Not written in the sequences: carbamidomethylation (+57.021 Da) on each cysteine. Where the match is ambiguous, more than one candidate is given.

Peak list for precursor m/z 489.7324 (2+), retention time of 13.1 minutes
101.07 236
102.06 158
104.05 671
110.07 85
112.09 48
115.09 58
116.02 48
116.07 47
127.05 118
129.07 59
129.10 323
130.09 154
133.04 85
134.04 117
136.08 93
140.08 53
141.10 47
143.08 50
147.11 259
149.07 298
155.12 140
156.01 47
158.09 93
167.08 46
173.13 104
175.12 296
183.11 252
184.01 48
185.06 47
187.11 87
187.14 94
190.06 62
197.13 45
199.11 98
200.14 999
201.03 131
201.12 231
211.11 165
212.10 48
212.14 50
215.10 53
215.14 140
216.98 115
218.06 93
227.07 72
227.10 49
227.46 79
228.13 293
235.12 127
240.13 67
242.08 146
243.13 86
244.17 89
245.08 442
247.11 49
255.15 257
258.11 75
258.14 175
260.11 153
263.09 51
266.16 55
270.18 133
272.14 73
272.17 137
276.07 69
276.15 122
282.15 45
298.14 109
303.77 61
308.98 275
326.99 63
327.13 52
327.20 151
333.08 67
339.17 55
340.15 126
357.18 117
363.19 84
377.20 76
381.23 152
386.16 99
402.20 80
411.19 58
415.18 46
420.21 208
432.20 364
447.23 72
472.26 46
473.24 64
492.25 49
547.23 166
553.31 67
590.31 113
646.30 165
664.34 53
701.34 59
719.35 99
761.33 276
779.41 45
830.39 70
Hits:
1. MQEVAGSEK | 99%
Chemical formula: C39H67N11O16S
Monoisotopic mass: 977.4488 Da
Backbone bonds with an ion: 6 of 8
Peak annotations: 104.05 = immonium M; 129.10 = y1-H2O+; 147.11 = y1+; 101.07 = immonium Q; 420.21 = y4+; 258.14 = y2-H2O+; 102.06 = immonium E; 130.09 = y1-NH3+; 260.11 = b2+; 276.15 = y2+; 590.31 = y6+; 719.35 = y7+; 363.19 = y3+; 402.20 = y4-H2O+; 830.39 = y8-NH3+; 473.24 = y5-H2O+; 701.34 = y7-H2O+

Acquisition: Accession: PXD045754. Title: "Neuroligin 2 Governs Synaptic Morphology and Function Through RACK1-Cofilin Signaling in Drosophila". The analysed material came from Drosophila melanogaster. Conditions of this sample: extract: affinity pull-down. The peptides come from proteins digested with trypsin. The peptide ions were fragmented by HCD; the mass spectrometer was Q Exactive.